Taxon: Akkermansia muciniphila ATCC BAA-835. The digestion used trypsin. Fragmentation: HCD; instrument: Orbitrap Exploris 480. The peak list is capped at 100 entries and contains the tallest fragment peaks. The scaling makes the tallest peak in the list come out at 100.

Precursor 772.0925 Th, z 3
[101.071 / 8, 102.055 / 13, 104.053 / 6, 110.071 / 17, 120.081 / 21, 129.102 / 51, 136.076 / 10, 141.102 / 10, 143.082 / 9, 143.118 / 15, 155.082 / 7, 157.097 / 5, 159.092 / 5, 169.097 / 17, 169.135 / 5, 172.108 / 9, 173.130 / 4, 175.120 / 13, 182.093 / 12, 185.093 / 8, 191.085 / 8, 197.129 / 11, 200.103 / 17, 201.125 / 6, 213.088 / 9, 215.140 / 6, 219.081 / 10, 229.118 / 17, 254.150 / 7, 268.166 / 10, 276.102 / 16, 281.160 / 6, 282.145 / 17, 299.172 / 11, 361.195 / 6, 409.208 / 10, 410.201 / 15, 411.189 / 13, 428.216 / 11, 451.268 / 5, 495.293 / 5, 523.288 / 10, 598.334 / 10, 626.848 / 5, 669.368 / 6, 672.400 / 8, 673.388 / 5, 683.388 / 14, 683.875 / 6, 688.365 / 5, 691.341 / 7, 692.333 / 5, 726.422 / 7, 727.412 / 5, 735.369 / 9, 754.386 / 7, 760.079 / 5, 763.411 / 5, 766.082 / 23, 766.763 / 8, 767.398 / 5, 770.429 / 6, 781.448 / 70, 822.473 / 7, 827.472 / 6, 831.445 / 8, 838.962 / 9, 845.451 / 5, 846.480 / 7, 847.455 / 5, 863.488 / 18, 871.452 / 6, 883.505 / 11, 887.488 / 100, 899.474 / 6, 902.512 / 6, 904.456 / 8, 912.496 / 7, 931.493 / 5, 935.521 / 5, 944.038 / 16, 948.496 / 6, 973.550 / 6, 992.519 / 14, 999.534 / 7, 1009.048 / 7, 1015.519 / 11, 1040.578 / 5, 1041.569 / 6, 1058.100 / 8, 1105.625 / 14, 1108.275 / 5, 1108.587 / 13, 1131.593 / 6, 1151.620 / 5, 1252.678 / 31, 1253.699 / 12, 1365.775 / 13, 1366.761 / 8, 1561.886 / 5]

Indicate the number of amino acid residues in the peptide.
The peptide is 19 residues long.

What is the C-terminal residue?
Residue: arginine (R).

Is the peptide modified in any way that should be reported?
No, none to report.

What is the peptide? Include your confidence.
{"QAVEIPDPVIFLEHKFLYR": "99%"}

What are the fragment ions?
101.071 -> a1, 102.055 -> immonium E, 110.071 -> immonium H, 120.081 -> immonium F, 136.076 -> immonium Y, 169.135 -> internal PV-28, 172.108 -> a2, 175.120 -> y1, 182.093 -> b2-18, 185.093 -> internal PD-28, 197.129 -> internal PV, 200.103 -> b2, 201.125 -> internal VE-28, 213.088 -> internal PD, 229.118 -> internal VE, 281.160 -> b3-18, 282.145 -> b3-17, 299.172 -> b3, 409.208 -> internal PDPV, 410.201 -> b4-18, 411.189 -> b4-17, 428.216 -> b4, 451.268 -> y3, 523.288 -> b5-18, 598.334 -> y4, 626.848 -> y9^2+, 683.388 -> y10^2+, 726.422 -> y5, 735.369 -> b7-18, 766.082 -> parent-18^3+, 781.448 -> y12^2+, 838.962 -> y13^2+, 863.488 -> y6, 887.488 -> y14^2+, 931.493 -> b9-18, 935.521 -> y15-17^2+, 944.038 -> y15^2+, 992.519 -> y7, 999.534 -> y16-18^2+, 1058.100 -> y17^2+, 1105.625 -> y8, 1252.678 -> y9, 1365.775 -> y10, 1561.886 -> y12

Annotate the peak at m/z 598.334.
Ion: y4. m/z: 598.334. Corresponds to the last 4 residues (FLYR), charge 1+.

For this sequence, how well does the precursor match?
Calculation gives m/z 772.0913, hence an error of +1.5 ppm.

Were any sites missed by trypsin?
The count is 1, after K15.

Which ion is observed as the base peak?
m/z 887.488 is due to y14^2+, that is, the last 14 residues (PDPVIFLEHKFLYR), charge 2+.